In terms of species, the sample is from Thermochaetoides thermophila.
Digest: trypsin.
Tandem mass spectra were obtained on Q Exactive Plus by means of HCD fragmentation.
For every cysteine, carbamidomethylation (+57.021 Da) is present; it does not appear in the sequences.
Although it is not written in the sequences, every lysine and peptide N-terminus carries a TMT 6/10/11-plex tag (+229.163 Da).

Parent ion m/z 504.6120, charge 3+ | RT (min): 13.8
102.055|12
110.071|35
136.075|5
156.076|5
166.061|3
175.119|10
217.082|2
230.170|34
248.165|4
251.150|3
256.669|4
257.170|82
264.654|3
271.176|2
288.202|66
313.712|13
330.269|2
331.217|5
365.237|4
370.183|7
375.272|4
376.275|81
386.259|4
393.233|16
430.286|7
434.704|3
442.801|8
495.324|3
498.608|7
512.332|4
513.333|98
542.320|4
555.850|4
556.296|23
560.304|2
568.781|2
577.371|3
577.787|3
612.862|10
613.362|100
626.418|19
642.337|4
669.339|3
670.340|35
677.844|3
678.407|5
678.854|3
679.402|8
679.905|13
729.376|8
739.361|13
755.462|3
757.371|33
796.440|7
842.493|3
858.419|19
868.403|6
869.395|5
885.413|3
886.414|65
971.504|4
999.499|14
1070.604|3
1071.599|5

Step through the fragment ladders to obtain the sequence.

Precursor m/z 504.6120 at 3+ works out to 1510.814 Da neutral mass.

The y ions, taken from the C-terminus, build up from water plus a proton (19.018):
y1 376.275: +357.257 = K(+229.16)
y2 513.333: +137.058 = H
y3 626.418: +113.085 = L/I
y4 755.462: +129.044 = E
y5 842.493: +87.031 = S
Last y ion to MH+: 669.33 = an unassigned stretch

b fragments, read from the N-terminus, starting with one proton (1.007):
b1 393.233: +392.226 = Y with the terminal +229.16
b2 556.296: +163.063 = Y
b3 670.340: +114.044 = N
b4 757.371: +87.031 = S
b5 886.414: +129.043 = E
b6 999.499: +113.085 = L/I
From the end of the b ladder to the whole peptide (MH+, less water): 494.31 = a gap that fits H + K(+229.16) (order open)

The matching sequence is YYNSEIHK, which has a calculated mass of 1510.819 Da. Telling L from I takes more than these masses.

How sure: very strong, 99%
Labelled peaks: imm(E) at 102.055; imm(H) at 110.071; imm(Y) at 136.075; internal SE at 217.082; whole tag at 230.170; internal IH at 251.150; y2^2 at 257.170; y3^2 at 313.712; a1 at 365.237; y1 at 376.275; b1 at 393.233; y2-H2O at 495.324; parent-H2O^3 at 498.608; y2 at 513.333; b2 at 556.296; y7^2 at 560.304; b7^2 at 568.781; y3 at 626.418; b3 at 670.340; a4 at 729.376; b4-H2O at 739.361; y4 at 755.462; b4 at 757.371; y5 at 842.493; a5 at 858.419; b5-H2O at 868.403; b5-NH3 at 869.395; b5 at 886.414; a6 at 971.504; b6 at 999.499